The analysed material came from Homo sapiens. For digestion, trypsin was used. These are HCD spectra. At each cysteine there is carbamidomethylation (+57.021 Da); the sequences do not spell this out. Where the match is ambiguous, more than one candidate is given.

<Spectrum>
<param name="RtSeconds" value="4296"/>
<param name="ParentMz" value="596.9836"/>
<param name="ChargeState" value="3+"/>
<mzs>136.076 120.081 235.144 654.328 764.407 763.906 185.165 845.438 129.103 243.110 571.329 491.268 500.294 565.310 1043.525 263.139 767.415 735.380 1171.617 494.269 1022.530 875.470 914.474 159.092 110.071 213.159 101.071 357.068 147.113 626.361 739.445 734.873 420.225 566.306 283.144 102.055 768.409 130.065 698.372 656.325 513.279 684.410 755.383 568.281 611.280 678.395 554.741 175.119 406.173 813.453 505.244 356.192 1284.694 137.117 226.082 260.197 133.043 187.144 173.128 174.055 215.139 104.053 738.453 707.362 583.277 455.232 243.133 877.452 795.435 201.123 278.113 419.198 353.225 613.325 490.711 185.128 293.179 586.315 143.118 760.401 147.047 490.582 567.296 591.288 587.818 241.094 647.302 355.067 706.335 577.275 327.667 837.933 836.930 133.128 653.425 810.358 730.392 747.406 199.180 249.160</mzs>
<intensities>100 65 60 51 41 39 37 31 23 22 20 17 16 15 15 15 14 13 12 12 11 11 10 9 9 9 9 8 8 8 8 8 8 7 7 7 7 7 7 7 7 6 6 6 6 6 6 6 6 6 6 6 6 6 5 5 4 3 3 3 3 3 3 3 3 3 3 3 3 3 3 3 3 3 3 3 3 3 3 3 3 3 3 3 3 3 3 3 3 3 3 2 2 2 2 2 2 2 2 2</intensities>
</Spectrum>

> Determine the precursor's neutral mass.
The m/z less the proton mass (1.00728), all multiplied by 3, is 1787.929 Da.

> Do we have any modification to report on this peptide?
Modifications to report: none.

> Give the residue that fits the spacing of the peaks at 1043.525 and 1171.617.
The distance between the peaks is 128.092, which fits the residue mass of lysine (K), 128.095.

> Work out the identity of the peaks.
y1 147.113, y2 260.197, y3 420.225, y4 491.268, y5 654.328, y5²⁺ 327.667, y6 767.415, y7 914.474, y8 1043.525, y9 1171.617, y9²⁺ 586.315, y10 1284.694, y12²⁺ 763.906, y13²⁺ 845.438, b2 263.139, b4 505.244, b7 875.470, b8 1022.530, y1-H2O 129.103, y11-NH3²⁺ 698.372, y13-NH3²⁺ 836.930, a2 235.144, internal-NQ 243.110, internal-YN 278.113, internal-NQI 356.192, internal-YNQ 406.173, imm(Q) 101.071, imm(E) 102.055, imm(F) 120.081, imm(C(cam)) 133.043, imm(Y) 136.076, y12²⁺ iso1 764.407

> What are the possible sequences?
  VYNQIKEFIYACLK (confident, 99%)

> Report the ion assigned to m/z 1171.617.
m/z 1171.617 is due to y9, that is, the last 9 residues (KEFIYACLK), charge 1+.